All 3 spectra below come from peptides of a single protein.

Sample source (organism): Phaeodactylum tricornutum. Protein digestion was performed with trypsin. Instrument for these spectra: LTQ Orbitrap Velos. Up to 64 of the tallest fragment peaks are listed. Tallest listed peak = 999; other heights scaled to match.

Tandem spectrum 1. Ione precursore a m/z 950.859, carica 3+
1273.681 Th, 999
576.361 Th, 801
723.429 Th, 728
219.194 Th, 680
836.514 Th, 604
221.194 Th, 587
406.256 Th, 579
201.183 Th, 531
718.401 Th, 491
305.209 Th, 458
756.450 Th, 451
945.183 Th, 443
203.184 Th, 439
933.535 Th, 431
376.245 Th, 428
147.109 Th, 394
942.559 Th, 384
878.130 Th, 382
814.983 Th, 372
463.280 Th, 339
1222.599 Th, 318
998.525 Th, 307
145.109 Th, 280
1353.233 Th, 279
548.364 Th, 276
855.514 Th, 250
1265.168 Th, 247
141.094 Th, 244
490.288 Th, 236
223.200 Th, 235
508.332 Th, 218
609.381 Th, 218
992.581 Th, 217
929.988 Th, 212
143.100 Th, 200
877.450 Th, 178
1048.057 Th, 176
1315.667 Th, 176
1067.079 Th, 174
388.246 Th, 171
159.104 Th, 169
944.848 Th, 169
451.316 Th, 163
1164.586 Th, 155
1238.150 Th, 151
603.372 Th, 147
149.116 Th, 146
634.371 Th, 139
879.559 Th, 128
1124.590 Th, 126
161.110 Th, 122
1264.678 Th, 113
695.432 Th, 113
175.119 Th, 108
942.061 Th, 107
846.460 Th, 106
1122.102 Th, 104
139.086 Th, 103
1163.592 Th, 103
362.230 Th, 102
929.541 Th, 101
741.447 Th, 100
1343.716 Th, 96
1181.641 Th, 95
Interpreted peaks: 451.316 y1+, 508.332 y2+, 609.381 y3+, 756.450 y4+, 855.514 y5+, 992.581 y6+, 741.447 y8++, 814.983 y9++, 1067.079 y13++, 1124.590 y14++, 1238.150 y16++, 376.245 b1+, 490.288 b2+, 603.372 b3+, 718.401 b4+, 846.460 b5+, 1222.599 b8+, 929.988 b11++, 998.525 b12++, 1048.057 b13++, 1163.592 b15-NH3++, 944.848 prec-H2O+++, 945.183 prec-NH3+++, 305.209 tag ion
Rank 1: (itraq8)-ANLDQFNDFGK(itraq8)HVFTGK(itraq8) (prob. 0.99)

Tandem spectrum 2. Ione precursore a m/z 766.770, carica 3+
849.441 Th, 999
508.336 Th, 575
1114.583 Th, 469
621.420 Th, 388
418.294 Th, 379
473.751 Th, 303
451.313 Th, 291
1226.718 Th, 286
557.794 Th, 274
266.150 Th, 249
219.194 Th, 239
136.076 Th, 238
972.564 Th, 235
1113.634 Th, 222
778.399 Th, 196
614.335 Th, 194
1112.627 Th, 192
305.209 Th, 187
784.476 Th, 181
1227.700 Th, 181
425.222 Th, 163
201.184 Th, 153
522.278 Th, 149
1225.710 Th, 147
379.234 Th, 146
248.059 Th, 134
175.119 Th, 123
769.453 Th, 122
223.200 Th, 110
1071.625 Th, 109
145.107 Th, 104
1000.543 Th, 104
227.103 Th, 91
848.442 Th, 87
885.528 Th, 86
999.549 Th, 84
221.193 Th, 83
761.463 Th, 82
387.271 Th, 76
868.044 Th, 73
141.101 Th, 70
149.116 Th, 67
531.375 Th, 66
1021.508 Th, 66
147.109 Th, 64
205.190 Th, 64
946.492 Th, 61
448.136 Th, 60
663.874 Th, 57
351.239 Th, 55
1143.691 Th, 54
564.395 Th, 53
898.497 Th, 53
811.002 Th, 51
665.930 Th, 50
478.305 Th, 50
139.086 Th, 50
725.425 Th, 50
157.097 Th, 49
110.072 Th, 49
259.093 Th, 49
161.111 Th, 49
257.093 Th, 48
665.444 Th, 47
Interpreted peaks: 451.313 y1+, 508.336 y2+, 621.420 y3+, 784.476 y4+, 885.528 y5+, 972.564 y6+, 1071.625 y7+, 725.425 y11++, 418.294 b1+, 778.399 b5+, 849.441 b6+, 946.492 b7+, 1114.583 b9+, 266.150 internal-APP, 379.234 internal-PPAI, 136.076 imm Y, 305.209 tag ion
Rank 1: (itraq8)-LGACEAPPAIVSTYLGK(itraq8) (prob. 0.99)

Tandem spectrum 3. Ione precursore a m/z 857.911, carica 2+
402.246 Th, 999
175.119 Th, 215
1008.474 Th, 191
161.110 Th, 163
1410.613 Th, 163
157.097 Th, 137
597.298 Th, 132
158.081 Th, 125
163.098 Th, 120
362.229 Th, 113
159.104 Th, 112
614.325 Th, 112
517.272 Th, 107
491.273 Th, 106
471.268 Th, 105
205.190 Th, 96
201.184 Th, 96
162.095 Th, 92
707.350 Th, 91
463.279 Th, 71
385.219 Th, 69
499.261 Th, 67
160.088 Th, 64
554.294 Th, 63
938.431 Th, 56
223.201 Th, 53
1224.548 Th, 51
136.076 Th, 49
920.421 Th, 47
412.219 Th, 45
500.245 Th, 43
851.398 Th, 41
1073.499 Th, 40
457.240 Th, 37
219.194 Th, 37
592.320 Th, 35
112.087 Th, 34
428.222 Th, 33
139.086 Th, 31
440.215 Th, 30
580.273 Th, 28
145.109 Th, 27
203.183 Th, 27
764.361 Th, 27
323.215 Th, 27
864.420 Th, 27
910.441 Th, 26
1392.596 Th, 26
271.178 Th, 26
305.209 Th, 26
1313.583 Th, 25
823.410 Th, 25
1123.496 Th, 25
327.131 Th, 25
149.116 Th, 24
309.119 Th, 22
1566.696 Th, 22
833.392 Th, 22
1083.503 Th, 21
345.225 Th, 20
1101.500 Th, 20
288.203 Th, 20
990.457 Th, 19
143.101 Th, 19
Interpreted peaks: 175.119 y1+, 288.203 y2+, 345.225 y3+, 402.246 y4+, 517.272 y5+, 614.325 y6+, 864.420 y8+, 1008.474 y10+, 1123.496 y11+, 1224.548 y12+, 362.229 b1+, 491.273 b2+, 592.320 b3+, 707.350 b4+, 851.398 b6+, 938.431 b7+, 1101.500 b8+, 1313.583 b10+, 271.178 y2-NH3+, 385.219 y4-NH3+, 500.245 y5-NH3+, 597.298 y6-NH3+, 990.457 y10-H2O+, 833.392 b6-H2O+, 920.421 b7-H2O+, 463.279 a2+, 823.410 a6+, 910.441 a7+, 1073.499 a8+, 327.131 internal-PN(deam)GG, 440.215 internal-PN(deam)GGL, 112.087 imm R-NH3, 136.076 imm Y
Rank 1: (itraq8)-GETDGSSYPN(deam)GGLR (prob. 0.99)

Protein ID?
GLNA, glutamine synthase (GLNA, B7G6Q6).

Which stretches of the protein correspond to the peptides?
ANLDQFNDFGKHVFTGK (26-42), GETDGSSYPNGGLR (132-145), LGACEAPPAIVSTYLGK (411-427).

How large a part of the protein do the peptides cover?
Of 716 residues, they cover 48 (7%).